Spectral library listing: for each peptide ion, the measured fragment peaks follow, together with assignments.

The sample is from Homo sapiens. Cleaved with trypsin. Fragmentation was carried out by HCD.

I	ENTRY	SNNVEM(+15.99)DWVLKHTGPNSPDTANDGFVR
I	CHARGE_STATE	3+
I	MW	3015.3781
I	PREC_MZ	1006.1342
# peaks
129.102 → 9,
175.119 → 23 y1,
186.123 → 18 internal NV-CO,
202.082 → 100 b2,
214.118 → 11 internal NV,
229.093 → 8 internal NN,
231.123 → 8,
242.186 → 9 internal LK,
298.113 → 7 b3-H2O,
299.099 → 17 b3-NH3,
311.135 → 7,
316.125 → 71 b3,
343.161 → 9 internal NVE,
353.145 → 16,
370.172 → 20 internal TGPN,
387.198 → 21 a4,
398.165 → 8 b4-NH3,
401.181 → 7 internal DWV,
415.194 → 26 b4,
478.276 → 90 y4,
482.188 → 8,
544.238 → 9 b5,
546.261 → 8 y10++,
593.305 → 8 y5,
601.342 → 15,
695.823 → 9,
707.348 → 11 y6,
778.386 → 11 y7,
813.421 → 25,
825.388 → 7,
833.887 → 14 y16-H2O++,
842.888 → 21 y16++,
843.389 → 24 y16++ 13C,
879.430 → 43 y8,
898.429 → 11 y17-NH3++,
906.931 → 14 y17++,
907.436 → 18 y17++ 13C,
912.492 → 7,
963.479 → 23 y18++,
994.464 → 10 y9,
1013.006 → 15 y19++,
1091.511 → 57 y10,
1097.551 → 8,
1106.045 → 15 y20++,
1155.065 → 7,
1163.566 → 10 y21++,
1178.545 → 15 y11,
1205.080 → 15 y22-CH4SO++,
1237.080 → 14 y22++,
1260.605 → 12,
1269.605 → 11,
1270.107 → 19,
1293.605 → 9,
1301.619 → 10,
1320.143 → 7,
1389.634 → 23 y13,
1405.727 → 13,
1446.660 → 43 y14,
1448.684 → 12,
1492.768 → 8,
1530.708 → 9,
1547.710 → 34 y15,
1684.768 → 21 y16,
1685.763 → 24 y16 13C
Conf.: secure

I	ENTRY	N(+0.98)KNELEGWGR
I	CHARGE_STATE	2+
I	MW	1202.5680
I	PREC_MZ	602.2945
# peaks
129.103 → 50,
136.076 → 3,
147.113 → 2,
158.093 → 2 y1-NH3,
173.129 → 5,
175.120 → 9 y1,
198.124 → 21,
201.124 → 2,
208.109 → 5,
209.105 → 3,
215.115 → 2 y2-NH3,
225.136 → 2,
226.119 → 35 b2-H2O,
227.102 → 4 b2-NH3,
232.141 → 11 y2,
237.124 → 3,
244.093 → 5 internal NE,
244.130 → 32 b2,
261.156 → 3,
322.697 → 4,
323.136 → 4,
340.163 → 3 b3-H2O,
341.145 → 4 b3-NH3,
357.177 → 3 internal NEL,
358.174 → 9 b3,
380.211 → 4,
390.200 → 6,
418.219 → 5 y3,
444.733 → 3,
459.222 → 3 a4,
469.207 → 3 b4-H2O,
470.192 → 3 b4-NH3,
475.243 → 41 y4,
487.213 → 6 b4,
503.286 → 4,
509.255 → 10,
536.269 → 5 y9-NH3++,
544.780 → 19 y9++,
545.276 → 28,
555.280 → 3,
565.795 → 7,
572.310 → 2 a5,
583.279 → 3 b5-NH3,
584.781 → 6,
585.273 → 6,
593.289 → 17 prec-H2O++,
593.784 → 33 prec-NH3++,
600.300 → 4 b5,
604.286 → 39 y5,
609.312 → 15,
659.349 → 2,
717.370 → 44 y6,
729.342 → 3 b6,
777.784 → 2,
786.288 → 2,
795.303 → 2,
828.411 → 6,
835.274 → 2,
843.780 → 2,
844.286 → 3,
846.413 → 36 y7,
942.448 → 3 y8-H2O,
943.433 → 9 y8-NH3,
960.457 → 100 y8
Conf.: secure

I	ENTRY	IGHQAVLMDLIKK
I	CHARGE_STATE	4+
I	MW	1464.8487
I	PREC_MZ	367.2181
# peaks
110.072 → 15 imm. H,
129.102 → 60 y1-H2O,
130.086 → 8 y1-NH3,
147.113 → 17 y1,
167.092 → 6 internal GH-CO,
169.133 → 22,
178.061 → 5,
185.165 → 5,
195.087 → 33 internal GH,
201.123 → 4 internal DL-CO,
217.136 → 21,
224.618 → 4,
229.118 → 10 internal DL,
231.626 → 10,
233.131 → 29,
240.139 → 5,
242.185 → 24 internal IK,
245.132 → 4 b5-H2O++,
247.073 → 19 internal MD,
251.192 → 11 y4++,
257.197 → 11 y2-H2O,
266.124 → 4 internal HQ,
275.206 → 49 y2,
281.160 → 12,
289.673 → 28,
299.171 → 5 internal QAV,
303.671 → 5 b6++,
305.135 → 5,
308.172 → 11 b3,
308.704 → 5 y5++,
323.145 → 33 internal GHQ,
342.201 → 11 internal DLI,
346.216 → 4,
360.157 → 46 internal LMD,
365.158 → 4,
374.224 → 22 y6++,
377.156 → 4,
388.290 → 33 y3,
394.181 → 65 internal GHQA,
430.769 → 21 y7++,
435.593 → 4,
436.231 → 6 b4,
445.247 → 6,
451.594 → 19 y12+++,
462.245 → 5,
465.257 → 13,
473.243 → 12 internal LMDL,
476.226 → 15,
493.250 → 95,
501.375 → 30 y4,
507.264 → 29 b5,
561.313 → 5,
570.843 → 9 y10-H2O++,
571.327 → 4 y10-NH3++,
578.340 → 9 a6,
589.308 → 11 b6-NH3,
606.334 → 79 b6,
616.401 → 100 y5,
719.416 → 4 b7,
729.435 → 4 y6-H2O,
747.441 → 88 y6,
852.404 → 10,
860.522 → 29 y7,
1416.775 → 4
Conf.: secure

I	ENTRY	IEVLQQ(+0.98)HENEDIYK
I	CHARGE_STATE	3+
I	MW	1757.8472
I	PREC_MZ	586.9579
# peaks
120.081 → 16,
129.102 → 32 y1-H2O,
130.087 → 18 y1-NH3,
136.076 → 24 imm. Y,
145.097 → 12,
147.113 → 40 y1,
155.082 → 11,
173.092 → 7,
175.119 → 7,
185.165 → 16,
199.180 → 17,
201.123 → 23 internal EV-CO,
215.139 → 100 a2,
219.149 → 5,
229.118 → 17 internal EV,
242.149 → 16 internal LQ,
243.133 → 90 b2,
244.165 → 11,
258.107 → 13 internal QQ(+0.98),
272.172 → 6,
283.138 → 6,
288.203 → 6,
294.181 → 28,
310.176 → 64 y2,
341.218 → 6 internal VLQ,
423.261 → 14 y3,
492.225 → 12,
524.239 → 19 y8++,
572.303 → 5,
579.764 → 13,
580.247 → 6 y9-NH3++,
588.767 → 11 y9++,
643.304 → 14,
643.786 → 21 y10-H2O++,
644.280 → 41 y10-NH3++,
652.791 → 20 y10++,
709.334 → 56 y11++,
733.381 → 12,
736.360 → 6,
744.350 → 24,
749.855 → 6 y12-H2O++,
758.868 → 81 y12++,
781.368 → 17 y6,
814.384 → 29 y13-H2O++,
823.388 → 55 y13++,
855.387 → 6,
873.398 → 36,
910.414 → 24 y7,
929.452 → 6,
930.256 → 6,
930.442 → 6,
948.464 → 15,
984.435 → 17,
995.403 → 17,
1001.460 → 16,
1047.472 → 36 y8,
1094.483 → 23,
1108.483 → 6,
1176.515 → 23 y9,
1205.503 → 7,
1207.551 → 15,
1223.511 → 12,
1304.574 → 12 y10,
1336.580 → 5
Conf.: probable
Other candidates: IEVLQ(+0.98)QHENEDIYK (outside chance)

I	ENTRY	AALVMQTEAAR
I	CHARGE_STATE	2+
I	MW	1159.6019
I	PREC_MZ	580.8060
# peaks
110.072 → 1,
115.087 → 2 a2,
120.081 → 1,
129.102 → 3,
130.086 → 2,
143.082 → 5 b2,
147.112 → 2,
175.119 → 7 y1,
185.128 → 2 internal AL,
185.164 → 9 internal LV-CO,
193.128 → 1,
200.140 → 2,
203.121 → 2,
206.303 → 1,
211.143 → 10,
213.064 → 1,
213.158 → 5 internal LV,
215.139 → 2,
228.134 → 1,
230.077 → 1,
246.156 → 2 y2,
256.164 → 44 b3,
256.190 → 2,
260.106 → 2 internal MQ,
272.171 → 3,
274.121 → 1,
286.620 → 1,
312.190 → 2,
317.192 → 7 y3,
322.338 → 1,
327.238 → 6 a4,
344.119 → 2,
355.070 → 2,
355.233 → 9 b4,
356.068 → 2,
357.067 → 2,
358.070 → 3,
403.692 → 2 y7++,
446.233 → 6 y4,
476.000 → 2,
480.255 → 5,
488.235 → 2,
547.281 → 20 y5,
588.365 → 2,
657.333 → 6 y6-H2O,
658.318 → 3 y6-NH3,
675.337 → 30 y6,
676.352 → 2,
701.444 → 2,
702.451 → 6,
788.379 → 2 y7-H2O,
806.378 → 100 y7,
905.447 → 41 y8,
933.356 → 2,
985.368 → 2,
1018.539 → 8 y9
Conf.: secure

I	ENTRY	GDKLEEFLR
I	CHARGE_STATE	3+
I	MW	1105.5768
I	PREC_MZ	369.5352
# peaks
116.071 → 3,
120.082 → 69 imm. F,
120.090 → 3,
127.051 → 31,
129.094 → 3,
129.103 → 69,
130.051 → 11,
145.062 → 8 a2,
156.114 → 8,
158.093 → 11 y1-NH3,
167.056 → 9,
173.057 → 9 b2,
175.120 → 75 y1,
175.134 → 3,
193.624 → 4,
195.114 → 7,
197.166 → 8,
209.094 → 8,
218.141 → 4 y3++,
224.176 → 3,
226.120 → 21,
231.114 → 4,
233.167 → 12 internal FL-CO,
241.083 → 7,
242.187 → 8 internal KL,
243.137 → 3 internal LE,
244.131 → 9 internal DK,
258.146 → 3,
261.162 → 4 internal FL,
271.178 → 17 y2-NH3,
283.142 → 16 b3-H2O,
288.205 → 88 y2,
299.063 → 9,
301.152 → 9 b3,
327.080 → 16,
357.216 → 4 internal DKL,
371.229 → 3 internal KLE,
378.217 → 4,
386.241 → 4 a4,
394.175 → 4,
396.226 → 32 b4-H2O,
412.186 → 12,
414.238 → 31 b4,
418.248 → 8 y3-NH3,
430.195 → 4,
435.274 → 100 y3,
458.771 → 3 y7-H2O++,
459.265 → 9 y7-NH3++,
467.774 → 9 y7++,
482.260 → 3,
500.273 → 2 internal KLEE,
515.289 → 2 a5,
516.285 → 4 y8-H2O++,
525.276 → 10,
543.282 → 20 b5,
546.308 → 30 y4-H2O,
564.317 → 40 y4,
657.339 → 15,
672.326 → 8 b6,
675.348 → 14 y5-H2O,
693.361 → 27 y5,
770.420 → 4,
788.433 → 7 y6-H2O,
806.446 → 24 y6
Conf.: secure